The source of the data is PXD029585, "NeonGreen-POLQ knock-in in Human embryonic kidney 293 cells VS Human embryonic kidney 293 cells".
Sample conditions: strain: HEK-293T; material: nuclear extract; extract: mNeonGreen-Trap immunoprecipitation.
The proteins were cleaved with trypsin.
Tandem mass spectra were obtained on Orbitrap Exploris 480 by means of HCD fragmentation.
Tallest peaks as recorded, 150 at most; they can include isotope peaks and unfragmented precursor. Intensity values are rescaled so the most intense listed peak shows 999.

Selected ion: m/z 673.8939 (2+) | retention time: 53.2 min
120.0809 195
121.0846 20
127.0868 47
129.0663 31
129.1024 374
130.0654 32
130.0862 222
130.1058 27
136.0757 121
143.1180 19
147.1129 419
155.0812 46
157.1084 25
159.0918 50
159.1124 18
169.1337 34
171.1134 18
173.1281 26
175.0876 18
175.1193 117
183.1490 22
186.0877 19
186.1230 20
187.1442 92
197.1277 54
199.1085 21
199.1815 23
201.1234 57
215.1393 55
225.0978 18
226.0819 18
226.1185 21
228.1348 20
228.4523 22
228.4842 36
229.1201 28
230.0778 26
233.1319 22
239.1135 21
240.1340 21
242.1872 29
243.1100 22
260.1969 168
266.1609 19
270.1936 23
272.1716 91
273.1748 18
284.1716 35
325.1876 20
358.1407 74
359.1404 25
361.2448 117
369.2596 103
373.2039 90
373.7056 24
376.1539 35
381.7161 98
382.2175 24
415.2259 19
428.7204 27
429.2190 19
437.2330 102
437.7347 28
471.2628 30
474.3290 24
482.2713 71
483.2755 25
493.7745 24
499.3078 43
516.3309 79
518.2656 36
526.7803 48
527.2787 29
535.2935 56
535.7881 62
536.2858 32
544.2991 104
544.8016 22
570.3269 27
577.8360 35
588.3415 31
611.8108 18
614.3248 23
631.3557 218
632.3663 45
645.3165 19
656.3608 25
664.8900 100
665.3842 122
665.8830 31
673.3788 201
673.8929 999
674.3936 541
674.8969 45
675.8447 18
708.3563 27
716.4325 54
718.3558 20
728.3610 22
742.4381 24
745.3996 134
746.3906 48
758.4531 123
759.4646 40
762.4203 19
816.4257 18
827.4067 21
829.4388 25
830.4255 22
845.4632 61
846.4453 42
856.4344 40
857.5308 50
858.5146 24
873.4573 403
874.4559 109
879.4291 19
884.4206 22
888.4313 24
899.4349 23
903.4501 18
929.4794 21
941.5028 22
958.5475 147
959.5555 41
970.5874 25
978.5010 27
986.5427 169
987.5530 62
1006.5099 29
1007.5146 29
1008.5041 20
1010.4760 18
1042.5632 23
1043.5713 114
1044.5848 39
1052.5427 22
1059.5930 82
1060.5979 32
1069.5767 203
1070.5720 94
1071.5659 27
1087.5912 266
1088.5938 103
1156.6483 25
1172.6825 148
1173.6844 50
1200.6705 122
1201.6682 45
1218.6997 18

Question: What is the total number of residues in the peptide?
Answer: The peptide is 11 residues long.

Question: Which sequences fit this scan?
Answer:
1. RLVFDNQLTIK (99%)

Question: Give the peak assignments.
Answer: prec++ 673.8929; prec++ isotope 674.3936; y1 147.1129; b7 873.4573; y1-H2O 129.1024; b9 1087.5912; y1-NH3 130.0862; b5 631.3557; b9-H2O 1069.5767; Imm-F 120.0809; b8 986.5427; y2 260.1969; a10 1172.6825; a8 958.5475; b6 745.3996; prec-NH3++ 665.3842; b10 1200.6705; y3 361.2448; b7 isotope 874.4559; b9++ 544.2991; b9 isotope 1088.5938; b3 369.2596; b7++ 437.2330; prec-H2O++ 664.8900; b9-H2O isotope 1070.5720; LT-CO internal 187.1442; b6++ 373.2039; y9-H2O 1059.5930; b4 516.3309; b9-NH3++ 535.7881; b8 isotope 987.5530; a7 845.4632; b9-H2O++ 535.2935; LT internal 215.1393; LT-H2O internal 197.1277; y6 716.4325; a10 isotope 1173.6844; b10 isotope 1201.6682; prec++ 2nd isotope 674.8969; b4-NH3 499.3078; a8 isotope 959.5555; b7-NH3 856.4344; b9-NH3++ isotope 536.2858; y9-H2O isotope 1060.5979; prec-NH3++ isotope 665.8830; y2-H2O 242.1872; b7++ isotope 437.7347; b9-H2O 2nd isotope 1071.5659; y1-H2O isotope 130.1058; b7-NH3++ 428.7204; DN internal 230.0778; b6++ isotope 373.7056; y4 474.3290; b8++ 493.7745; b5-NH3 614.3248; b2 270.1936; b9++ isotope 544.8016; NQ internal 243.1100; Imm-F isotope 121.0846; b7-NH3++ isotope 429.2190

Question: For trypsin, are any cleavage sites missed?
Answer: Count: 1. Location: after R1.

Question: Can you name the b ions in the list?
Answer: b2, b3, b4, b5, b6, b7, b8, b9 and b10.

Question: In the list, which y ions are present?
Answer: y1, y2, y3, y4 and y6.